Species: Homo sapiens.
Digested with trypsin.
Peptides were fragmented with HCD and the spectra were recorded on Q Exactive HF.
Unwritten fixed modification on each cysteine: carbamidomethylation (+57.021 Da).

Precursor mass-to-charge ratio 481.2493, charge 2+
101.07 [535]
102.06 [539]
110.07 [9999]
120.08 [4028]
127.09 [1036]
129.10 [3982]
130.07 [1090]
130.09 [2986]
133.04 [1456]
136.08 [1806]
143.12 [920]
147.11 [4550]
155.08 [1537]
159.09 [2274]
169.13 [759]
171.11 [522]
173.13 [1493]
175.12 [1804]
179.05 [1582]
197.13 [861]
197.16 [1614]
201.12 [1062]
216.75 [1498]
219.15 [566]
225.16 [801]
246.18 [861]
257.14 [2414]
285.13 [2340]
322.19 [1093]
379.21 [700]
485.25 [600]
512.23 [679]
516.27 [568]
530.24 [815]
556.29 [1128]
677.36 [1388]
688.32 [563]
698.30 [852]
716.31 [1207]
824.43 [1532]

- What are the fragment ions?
  147.11 = y1 +K, 246.18 = y2 +V, 677.36 = y6, 824.43 = y7 +F, 285.13 = b2 +HF, 530.24 = b5 +GTS, 716.31 = b6 +W, 129.10 = y1-H2O, 130.09 = y1-NH3, 512.23 = b5-H2O, 698.30 = b6-H2O, 257.14 = a2, 688.32 = a6, 110.07 = imm. H, 120.08 = imm. F, 159.09 = imm. W

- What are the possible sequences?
  - HFGTSWVK | 99%

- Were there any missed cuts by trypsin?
  Zero.

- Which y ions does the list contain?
  y1, y2, y6 and y7.